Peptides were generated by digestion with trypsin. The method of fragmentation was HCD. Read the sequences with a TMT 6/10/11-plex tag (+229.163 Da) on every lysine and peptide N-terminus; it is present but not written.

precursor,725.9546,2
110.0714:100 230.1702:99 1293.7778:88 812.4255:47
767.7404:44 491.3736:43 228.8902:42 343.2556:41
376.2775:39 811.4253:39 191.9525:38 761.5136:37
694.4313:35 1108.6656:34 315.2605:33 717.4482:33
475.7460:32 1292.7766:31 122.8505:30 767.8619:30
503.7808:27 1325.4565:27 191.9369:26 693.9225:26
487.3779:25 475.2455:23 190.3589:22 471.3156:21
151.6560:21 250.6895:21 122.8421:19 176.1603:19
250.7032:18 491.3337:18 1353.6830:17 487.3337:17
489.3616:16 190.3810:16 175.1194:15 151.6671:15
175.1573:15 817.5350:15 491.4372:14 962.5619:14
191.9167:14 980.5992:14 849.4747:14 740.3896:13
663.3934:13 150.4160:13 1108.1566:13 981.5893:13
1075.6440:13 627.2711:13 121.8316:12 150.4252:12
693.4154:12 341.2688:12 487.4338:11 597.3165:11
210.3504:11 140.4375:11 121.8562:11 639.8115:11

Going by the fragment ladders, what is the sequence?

A neutral mass of 1449.895 Da follows from the precursor at m/z 725.9546 with charge 2+.

In the y series, reading runs from the C-terminus and begins at water plus a proton (19.018):
y1 376.2775: +357.2597 = K(+229.16)
y2 489.3616: +113.0841 = L/I
y(n) 817.5350: +328.1734 = an unresolved gap
y(n) 980.5992: +163.0642 = Y
y(n) 1108.6656: +128.0664 = Q
From the final y ion to the whole peptide (MH+): 342.24 = L/I with the terminal +229.16

Beginning at a proton (1.007), read the b ions from the N-terminus:
b1 343.2556: +342.2483 = L/I with the terminal +229.16
b2 471.3156: +128.0600 = Q
b(n) 849.4747: +378.1591 = an unresolved gap
b(n) 962.5619: +113.0872 = L/I
b(n) 1075.6440: +113.0821 = L/I
From the final b ion to the full peptide (MH+, water subtracted): 357.25 = K(+229.16)

Across the two ladders, b 849.4747 to the complement of y 817.5350: 215.10 = a gap consistent with N + T, or Q + S

That gives LQY<215.10>LLK; these steps do not settle the rest. Each L may be isoleucine.

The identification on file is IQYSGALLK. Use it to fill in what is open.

- SGA: calculated 215.091, observed 215.10
Calculated mass 1449.896 Da; observed 1449.895 Da.

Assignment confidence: 0.99
Fragment annotation: 376.2775 is y1 | 489.3616 is y2 | 817.5350 is y6 | 980.5992 is y7 | 1108.6656 is y8 | 343.2556 is b1 | 471.3156 is b2 | 849.4747 is b6 | 962.5619 is b7 | 1075.6440 is b8 | 315.2605 is a1 | 717.4482 is p-NH3++ | 230.1702 is intact tag